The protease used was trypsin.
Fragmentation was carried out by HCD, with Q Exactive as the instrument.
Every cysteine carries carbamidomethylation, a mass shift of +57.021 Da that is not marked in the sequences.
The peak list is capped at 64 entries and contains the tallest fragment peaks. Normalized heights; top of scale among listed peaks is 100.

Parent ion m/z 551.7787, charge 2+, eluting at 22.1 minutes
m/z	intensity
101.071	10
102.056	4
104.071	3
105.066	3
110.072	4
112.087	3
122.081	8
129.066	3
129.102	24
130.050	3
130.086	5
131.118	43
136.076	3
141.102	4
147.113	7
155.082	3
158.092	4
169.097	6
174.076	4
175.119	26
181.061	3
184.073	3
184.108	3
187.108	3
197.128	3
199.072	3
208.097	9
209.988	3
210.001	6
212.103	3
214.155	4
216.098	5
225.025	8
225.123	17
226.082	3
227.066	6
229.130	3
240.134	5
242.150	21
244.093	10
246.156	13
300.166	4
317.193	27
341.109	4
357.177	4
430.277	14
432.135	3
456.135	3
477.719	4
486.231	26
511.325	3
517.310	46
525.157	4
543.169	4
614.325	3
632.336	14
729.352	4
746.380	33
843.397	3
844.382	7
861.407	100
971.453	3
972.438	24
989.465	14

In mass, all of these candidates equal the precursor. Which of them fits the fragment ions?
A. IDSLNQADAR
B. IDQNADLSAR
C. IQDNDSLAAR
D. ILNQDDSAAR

IQDNDSLAAR, choice C. Count the b and y ions that match: 3 for A, 6 for B, 11 for C and 4 for D.

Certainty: 99%
Peak annotations:
- 101.071: immonium Q
- 112.087: immonium R-17
- 158.092: y1-17
- 175.119: y1
- 214.155: a2
- 216.098: internal QD-28
- 225.123: b2-17
- 229.130: y2-17
- 242.150: b2
- 244.093: internal QD
- 246.156: y2
- 300.166: y3-17
- 317.193: y3
- 357.177: b3
- 430.277: y4
- 432.135: internal DNDS
- 486.231: y9-18^2
- 517.310: y5
- 614.325: y6-18
- 632.336: y6
- 729.352: y7-17
- 746.380: y7
- 843.397: y8-18
- 844.382: y8-17
- 861.407: y8
- 971.453: y9-18
- 972.438: y9-17
- 989.465: y9